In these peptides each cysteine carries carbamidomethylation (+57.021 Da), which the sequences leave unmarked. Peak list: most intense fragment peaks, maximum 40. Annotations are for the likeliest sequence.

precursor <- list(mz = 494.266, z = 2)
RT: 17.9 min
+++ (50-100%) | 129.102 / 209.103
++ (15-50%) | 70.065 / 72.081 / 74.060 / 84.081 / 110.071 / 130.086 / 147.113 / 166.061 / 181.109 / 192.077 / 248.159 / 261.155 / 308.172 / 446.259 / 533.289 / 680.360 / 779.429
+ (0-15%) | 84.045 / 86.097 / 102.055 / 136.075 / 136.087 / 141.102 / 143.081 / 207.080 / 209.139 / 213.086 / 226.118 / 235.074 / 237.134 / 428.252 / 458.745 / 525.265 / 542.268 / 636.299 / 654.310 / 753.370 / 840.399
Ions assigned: 147.11 [y1], 248.16 [y2], 446.26 [y4], 533.29 [y5], 680.36 [y6], 779.43 [y7], 458.75 [y8++], 209.10 [b2], 308.17 [b3], 542.27 [b5], 129.10 [y1-H2O], 130.09 [y1-NH3], 428.25 [y4-H2O], 181.11 [a2], 209.14 [internal HV-CO], 237.13 [internal HV], 70.07 [immonium P], 72.08 [immonium V], 74.06 [immonium T], 84.08 [immonium K-NH3], 110.07 [immonium H]
Possible sequences:
* AHVFSPTTK, 99%
Modifications: none | Elemental formula: C45H70N12O13 | Calculated monoisotopic mass: 986.5185 Da | Explained intensity: 71% | Bonds covered: 7 of 8 | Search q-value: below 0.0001 | From protein: SFXN5 (MEDL_6910, A0A8S3Q6Y0) | Position in protein: 420-428 | Measured neutral mass: 986.517 Da | Residues the ladder does not order: P6-T7

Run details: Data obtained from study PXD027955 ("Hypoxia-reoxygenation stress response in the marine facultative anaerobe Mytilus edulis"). The sample was obtained from Mytilus edulis. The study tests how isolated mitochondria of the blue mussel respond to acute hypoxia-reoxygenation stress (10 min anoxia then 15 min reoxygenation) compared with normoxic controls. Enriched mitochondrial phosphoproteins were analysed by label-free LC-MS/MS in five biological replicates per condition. Sample details: material: digestive gland mitochondria; extract: phosphoprotein enrichment; treatment: normoxic control. The digestion used trypsin. Instrument: Q Exactive.